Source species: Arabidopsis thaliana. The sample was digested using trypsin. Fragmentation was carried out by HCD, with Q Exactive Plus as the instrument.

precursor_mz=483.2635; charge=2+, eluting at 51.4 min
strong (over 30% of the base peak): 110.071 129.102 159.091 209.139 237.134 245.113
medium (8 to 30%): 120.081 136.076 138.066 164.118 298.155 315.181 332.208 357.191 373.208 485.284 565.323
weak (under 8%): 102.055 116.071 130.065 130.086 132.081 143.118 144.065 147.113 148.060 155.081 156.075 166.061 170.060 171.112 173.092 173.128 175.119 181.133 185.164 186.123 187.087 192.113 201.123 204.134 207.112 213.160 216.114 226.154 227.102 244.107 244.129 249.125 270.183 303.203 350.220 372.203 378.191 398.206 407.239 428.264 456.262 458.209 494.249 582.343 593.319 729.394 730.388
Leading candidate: HVLGWKPE - firm
Monoisotopic mass: 964.5131 Da; Bonds covered: 6 of 7; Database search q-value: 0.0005; Neutral mass: 964.512 Da; Specificity: one end was not made by the enzyme; Order not shown by the fragments: H1-V2
Interpreted peaks: 148.060 y1 | 245.113 y2 | 373.208 y3 | 729.394 y6 | 237.134 b2 | 350.220 b3 | 407.239 b4 | 593.319 b5 | 227.102 y2-H2O | 332.208 b3-H2O | 209.139 a2 | 565.323 a5 | 143.118 int(LG-CO) | 171.112 int(LG) | 185.164 int(VL-CO) | 213.160 int(VL) | 216.114 int(GW-CO) | 226.154 int(KP) | 244.107 int(GW) | 270.183 int(VLG) | 315.181 int(WK) | 357.191 int(LGW) | 372.203 int(GWK) | 456.262 int(VLGW) | 485.284 int(LGWK) | 102.055 imm(E) | 110.071 imm(H) | 159.091 imm(W)